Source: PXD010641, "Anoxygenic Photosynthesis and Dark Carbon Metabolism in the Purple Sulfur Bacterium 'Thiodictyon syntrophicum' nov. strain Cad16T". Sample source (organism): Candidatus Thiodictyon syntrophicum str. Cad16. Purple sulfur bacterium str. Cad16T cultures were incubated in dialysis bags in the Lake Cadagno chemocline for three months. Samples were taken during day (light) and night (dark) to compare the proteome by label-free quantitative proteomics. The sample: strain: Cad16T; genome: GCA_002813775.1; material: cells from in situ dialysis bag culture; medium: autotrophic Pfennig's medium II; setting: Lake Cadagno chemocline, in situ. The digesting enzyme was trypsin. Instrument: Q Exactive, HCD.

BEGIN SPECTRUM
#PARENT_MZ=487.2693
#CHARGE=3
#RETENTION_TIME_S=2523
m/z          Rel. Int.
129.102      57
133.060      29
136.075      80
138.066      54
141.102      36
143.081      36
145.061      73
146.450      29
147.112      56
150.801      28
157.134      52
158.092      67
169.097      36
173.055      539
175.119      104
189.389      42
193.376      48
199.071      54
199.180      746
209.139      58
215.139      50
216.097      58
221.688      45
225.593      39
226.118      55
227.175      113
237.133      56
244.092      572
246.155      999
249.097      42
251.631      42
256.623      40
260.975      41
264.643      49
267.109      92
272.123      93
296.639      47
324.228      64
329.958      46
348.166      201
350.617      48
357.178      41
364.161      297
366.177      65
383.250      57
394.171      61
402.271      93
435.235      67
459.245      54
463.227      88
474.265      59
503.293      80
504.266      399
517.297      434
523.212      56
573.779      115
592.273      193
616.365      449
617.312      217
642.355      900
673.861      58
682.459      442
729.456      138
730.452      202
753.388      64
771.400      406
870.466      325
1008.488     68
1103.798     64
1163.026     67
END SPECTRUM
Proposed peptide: ILPEHVEPALDAR, 0.99
Modifications: none; Molecular formula: C65H106N18O20; Theoretical neutral mass: 1458.7831 Da; Precursor mass error: +2.0 ppm; Share of listed intensity explained: 54%; Backbone bonds with an ion: 10 of 12; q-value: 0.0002; Observed mass: 1458.786 Da; Order not shown by the fragments: P8-A9, L10-D11
Fragment ions: 141.102: int. PA-CO; 158.092: y1-NH3+; 169.097: int. PA; 175.119: y1+; 199.180: a2+; 209.139: int. HV-CO; 227.175: b2+; 237.133: int. HV; 246.155: y2+; 249.097: int. EH-H2O; 264.643: y5-NH3++; 267.109: int. EH; 324.228: b3+; 348.166: int. EHV-H2O; 364.161: int. PEH; 366.177: int. EHV; 463.227: int. PEHV; 474.265: y4+; 504.266: y9++; 592.273: int. PEHVE; 617.312: y11++; 642.355: y6+; 673.861: y12++; 753.388: y7-H2O+; 771.400: y7+; 870.466: y8+